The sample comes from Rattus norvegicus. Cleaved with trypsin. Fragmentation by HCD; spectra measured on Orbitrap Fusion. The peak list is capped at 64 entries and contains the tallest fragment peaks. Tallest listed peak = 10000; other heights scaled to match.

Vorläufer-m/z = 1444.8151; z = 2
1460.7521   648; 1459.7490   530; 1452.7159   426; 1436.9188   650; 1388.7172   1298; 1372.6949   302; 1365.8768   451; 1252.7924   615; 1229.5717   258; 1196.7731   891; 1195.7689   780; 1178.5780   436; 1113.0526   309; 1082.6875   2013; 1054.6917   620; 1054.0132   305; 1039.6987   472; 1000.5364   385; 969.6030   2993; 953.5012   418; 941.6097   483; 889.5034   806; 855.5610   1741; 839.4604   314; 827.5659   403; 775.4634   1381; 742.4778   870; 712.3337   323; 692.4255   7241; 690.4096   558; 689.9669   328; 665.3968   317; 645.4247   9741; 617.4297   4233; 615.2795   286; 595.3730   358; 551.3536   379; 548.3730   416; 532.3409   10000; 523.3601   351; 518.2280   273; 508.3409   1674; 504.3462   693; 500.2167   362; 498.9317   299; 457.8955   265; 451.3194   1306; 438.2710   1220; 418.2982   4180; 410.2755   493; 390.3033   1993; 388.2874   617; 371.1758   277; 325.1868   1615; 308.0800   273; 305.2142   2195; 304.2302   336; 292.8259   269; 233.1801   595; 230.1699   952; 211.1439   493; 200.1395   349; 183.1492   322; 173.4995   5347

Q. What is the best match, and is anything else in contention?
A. (tmtpro)-LNLPINIIGLAPLC(cam)ENM(ox)PSGK(tmtpro)
Estimated confidence: very strong

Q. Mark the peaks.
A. 532.3409 b2, 645.4247 b3, 692.4255 y4, 617.4297 a3, 418.2982 b1, 969.6030 b6, 305.2142 whole tag, 1082.6875 b7, 390.3033 a1, 855.5610 b5, 508.3409 y2, 325.1868 int. NLP, 775.4634 y5-CH4SO, 451.3194 y1, 1388.7172 y10-CH4SO, 438.2710 int. NLPI, 1196.7731 b8 isotope, 742.4778 b4, 889.5034 y6-CH4SO, 1195.7689 b8, 504.3462 a2, 1436.9188 b11, 1460.7521 y11-CH4SO isotope, 1054.6917 a7, 1252.7924 b9, 1459.7490 y11-CH4SO, 211.1439 int. LP, 941.6097 a6, 1365.8768 b10, 1178.5780 y8-CH4SO, 1452.7159 y10, 953.5012 y6, 827.5659 a5, 551.3536 int. PINII, 500.2167 int. PLC(cam)E, 595.3730 y3, 183.1492 int. LP-CO, 839.4604 y5, 371.1758 int. PLC(cam)

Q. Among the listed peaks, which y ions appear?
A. y1, y2, y3, y4, y5, y6 and y10.

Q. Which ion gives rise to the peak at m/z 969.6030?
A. The peak at m/z 969.6030 is b6: the first 6 residues (LNLPIN), charge 1+.

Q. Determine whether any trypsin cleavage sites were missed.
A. Missed sites: 0.

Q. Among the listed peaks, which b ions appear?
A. b1, b2, b3, b4, b5, b6, b7, b8, b9, b10 and b11.